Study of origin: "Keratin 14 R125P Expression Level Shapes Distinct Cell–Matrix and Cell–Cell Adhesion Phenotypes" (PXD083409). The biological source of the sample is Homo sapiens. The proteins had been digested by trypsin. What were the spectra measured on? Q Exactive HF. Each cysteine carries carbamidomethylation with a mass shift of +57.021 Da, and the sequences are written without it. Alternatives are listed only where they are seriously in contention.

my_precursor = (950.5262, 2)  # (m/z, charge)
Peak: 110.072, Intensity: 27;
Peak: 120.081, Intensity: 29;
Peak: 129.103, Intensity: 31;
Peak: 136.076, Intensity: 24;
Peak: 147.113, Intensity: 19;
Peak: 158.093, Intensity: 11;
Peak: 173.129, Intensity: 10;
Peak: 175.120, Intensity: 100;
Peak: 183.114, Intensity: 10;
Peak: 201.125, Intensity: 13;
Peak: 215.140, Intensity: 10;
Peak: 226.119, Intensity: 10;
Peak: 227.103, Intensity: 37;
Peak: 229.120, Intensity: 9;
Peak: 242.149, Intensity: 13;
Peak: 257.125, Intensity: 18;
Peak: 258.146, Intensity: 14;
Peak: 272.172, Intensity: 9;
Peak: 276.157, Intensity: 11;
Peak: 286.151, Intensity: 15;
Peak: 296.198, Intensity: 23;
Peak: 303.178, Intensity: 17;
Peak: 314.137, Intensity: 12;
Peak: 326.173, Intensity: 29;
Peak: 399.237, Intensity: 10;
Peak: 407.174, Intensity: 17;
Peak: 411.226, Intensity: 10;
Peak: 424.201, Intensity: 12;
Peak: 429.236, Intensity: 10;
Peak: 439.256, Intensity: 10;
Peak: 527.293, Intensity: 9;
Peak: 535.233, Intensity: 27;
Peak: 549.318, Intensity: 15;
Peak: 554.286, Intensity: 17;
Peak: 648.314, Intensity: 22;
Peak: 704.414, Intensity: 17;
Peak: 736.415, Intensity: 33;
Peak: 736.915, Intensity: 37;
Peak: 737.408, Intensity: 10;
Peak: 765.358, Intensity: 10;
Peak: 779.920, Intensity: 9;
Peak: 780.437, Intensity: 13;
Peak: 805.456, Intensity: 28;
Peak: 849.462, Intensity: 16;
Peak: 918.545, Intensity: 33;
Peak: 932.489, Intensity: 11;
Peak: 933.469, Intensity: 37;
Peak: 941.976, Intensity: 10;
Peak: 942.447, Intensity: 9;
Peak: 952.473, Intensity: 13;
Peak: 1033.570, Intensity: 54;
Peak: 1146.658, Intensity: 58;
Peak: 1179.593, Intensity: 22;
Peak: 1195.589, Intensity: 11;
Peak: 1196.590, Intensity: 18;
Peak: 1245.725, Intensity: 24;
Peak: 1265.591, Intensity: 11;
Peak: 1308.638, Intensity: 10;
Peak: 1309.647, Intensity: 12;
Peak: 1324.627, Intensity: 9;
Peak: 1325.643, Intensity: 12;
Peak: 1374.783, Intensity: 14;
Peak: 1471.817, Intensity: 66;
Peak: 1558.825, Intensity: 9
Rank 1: LSLS[Formyl]PEVLDLTSNSLKR
ID confidence: 85%
Mods: formylation on S4
From protein: Laminin subunit alpha-3 (LAMA3, Q16787)
Protein positions: 2904-2920
Neutral mass: 1899.038 Da
Ion assignments:
Peak: 110.072, Intensity: 27 unassigned;
Peak: 120.081, Intensity: 29 unassigned;
Peak: 129.103, Intensity: 31 unassigned;
Peak: 136.076, Intensity: 24 unassigned;
Peak: 147.113, Intensity: 19 unassigned;
Peak: 158.093, Intensity: 11 y1-NH3;
Peak: 173.129, Intensity: 10 a2;
Peak: 175.120, Intensity: 100 y1;
Peak: 183.114, Intensity: 10 b2-H2O;
Peak: 201.125, Intensity: 13 b2;
Peak: 215.140, Intensity: 10 internal-LT;
Peak: 226.119, Intensity: 10 unassigned;
Peak: 227.103, Intensity: 37 internal-PE;
Peak: 229.120, Intensity: 9 internal-LS[Formyl];
Peak: 242.149, Intensity: 13 unassigned;
Peak: 257.125, Intensity: 18 unassigned;
Peak: 258.146, Intensity: 14 unassigned;
Peak: 272.172, Intensity: 9 unassigned;
Peak: 276.157, Intensity: 11 unassigned;
Peak: 286.151, Intensity: 15 unassigned;
Peak: 296.198, Intensity: 23 b3-H2O;
Peak: 303.178, Intensity: 17 unassigned;
Peak: 314.137, Intensity: 12 unassigned;
Peak: 326.173, Intensity: 29 internal-LS[Formyl]P;
Peak: 399.237, Intensity: 10 unassigned;
Peak: 407.174, Intensity: 17 unassigned;
Peak: 411.226, Intensity: 10 b4-H2O;
Peak: 424.201, Intensity: 12 unassigned;
Peak: 429.236, Intensity: 10 b4;
Peak: 439.256, Intensity: 10 internal-PEVL;
Peak: 527.293, Intensity: 9 unassigned;
Peak: 535.233, Intensity: 27 unassigned;
Peak: 549.318, Intensity: 15 unassigned;
Peak: 554.286, Intensity: 17 internal-PEVLD;
Peak: 648.314, Intensity: 22 unassigned;
Peak: 704.414, Intensity: 17 y6;
Peak: 736.415, Intensity: 33 y13++;
Peak: 736.915, Intensity: 37 y13++ isotope;
Peak: 737.408, Intensity: 10 unassigned;
Peak: 765.358, Intensity: 10 unassigned;
Peak: 779.920, Intensity: 9 unassigned;
Peak: 780.437, Intensity: 13 unassigned;
Peak: 805.456, Intensity: 28 y7;
Peak: 849.462, Intensity: 16 unassigned;
Peak: 918.545, Intensity: 33 y8;
Peak: 932.489, Intensity: 11 unassigned;
Peak: 933.469, Intensity: 37 unassigned;
Peak: 941.976, Intensity: 10 unassigned;
Peak: 942.447, Intensity: 9 unassigned;
Peak: 952.473, Intensity: 13 unassigned;
Peak: 1033.570, Intensity: 54 y9;
Peak: 1146.658, Intensity: 58 y10;
Peak: 1179.593, Intensity: 22 unassigned;
Peak: 1195.589, Intensity: 11 unassigned;
Peak: 1196.590, Intensity: 18 unassigned;
Peak: 1245.725, Intensity: 24 y11;
Peak: 1265.591, Intensity: 11 unassigned;
Peak: 1308.638, Intensity: 10 unassigned;
Peak: 1309.647, Intensity: 12 unassigned;
Peak: 1324.627, Intensity: 9 unassigned;
Peak: 1325.643, Intensity: 12 unassigned;
Peak: 1374.783, Intensity: 14 y12;
Peak: 1471.817, Intensity: 66 y13;
Peak: 1558.825, Intensity: 9 unassigned